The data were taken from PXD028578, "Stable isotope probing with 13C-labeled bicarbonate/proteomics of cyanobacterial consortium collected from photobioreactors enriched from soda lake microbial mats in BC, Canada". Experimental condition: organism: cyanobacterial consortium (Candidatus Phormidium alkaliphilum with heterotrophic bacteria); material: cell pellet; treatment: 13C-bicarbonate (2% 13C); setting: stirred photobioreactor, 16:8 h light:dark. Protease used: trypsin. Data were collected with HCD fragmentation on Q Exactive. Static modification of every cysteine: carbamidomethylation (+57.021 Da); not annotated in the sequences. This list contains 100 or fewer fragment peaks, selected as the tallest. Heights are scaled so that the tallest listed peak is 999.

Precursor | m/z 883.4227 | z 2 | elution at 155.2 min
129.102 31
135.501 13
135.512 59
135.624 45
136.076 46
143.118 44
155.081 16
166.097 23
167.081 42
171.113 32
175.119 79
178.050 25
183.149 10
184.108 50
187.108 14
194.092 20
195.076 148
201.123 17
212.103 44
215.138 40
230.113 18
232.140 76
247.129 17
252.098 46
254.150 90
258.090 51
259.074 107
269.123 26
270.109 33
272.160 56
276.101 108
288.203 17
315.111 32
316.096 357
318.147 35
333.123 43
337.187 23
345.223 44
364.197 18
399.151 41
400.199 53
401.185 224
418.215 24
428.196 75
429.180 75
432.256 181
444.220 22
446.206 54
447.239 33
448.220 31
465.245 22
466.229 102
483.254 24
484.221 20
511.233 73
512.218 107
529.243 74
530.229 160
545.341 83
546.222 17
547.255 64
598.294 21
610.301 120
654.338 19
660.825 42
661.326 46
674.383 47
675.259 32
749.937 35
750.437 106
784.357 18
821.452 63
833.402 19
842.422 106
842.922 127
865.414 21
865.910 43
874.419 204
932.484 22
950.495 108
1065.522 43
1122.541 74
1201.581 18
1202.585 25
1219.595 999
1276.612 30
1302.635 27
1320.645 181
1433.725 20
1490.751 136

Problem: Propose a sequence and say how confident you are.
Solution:
#1 QM[+15.9949]GLTPGDEFEISLGR (very strong, 99%)

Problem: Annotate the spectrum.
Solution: [(143.118, "int GL-CO"), (155.081, "int PG"), (171.113, "int GL"), (175.119, "y1"), (201.123, "int IS"), (212.103, "b2-CH4SO"), (215.138, "int LT"), (232.140, "y2"), (254.150, "int GLT-H2O"), (258.090, "b2-H2O"), (259.074, "b2-NH3"), (269.123, "b3-CH4SO"), (270.109, "int PGD"), (272.160, "int GLT"), (276.101, "b2"), (315.111, "b3-H2O"), (316.096, "b3-NH3"), (318.147, "int M[+15.9949]GL"), (333.123, "b3"), (345.223, "y3"), (399.151, "int PGDE"), (418.215, "a4"), (428.196, "b4-H2O"), (429.180, "b4-NH3"), (432.256, "y4"), (446.206, "b4"), (483.254, "b5-CH4SO"), (529.243, "b5-H2O"), (530.229, "b5-NH3"), (545.341, "y5"), (546.222, "int PGDEF"), (547.255, "b5"), (610.301, "y11++"), (660.825, "y12++"), (661.326, "y12++ isotope"), (674.383, "y6"), (675.259, "int PGDEFE"), (821.452, "y7"), (874.419, "p-H2O++"), (932.484, "y8-H2O"), (950.495, "y8"), (1065.522, "y9"), (1122.541, "y10"), (1201.581, "y11-H2O"), (1202.585, "y11-H2O isotope"), (1219.595, "y11"), (1302.635, "y12-H2O"), (1320.645, "y12"), (1433.725, "y13"), (1490.751, "y14")]

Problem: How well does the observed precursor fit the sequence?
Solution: Error in ppm: -2.5 (calculated m/z 883.4249).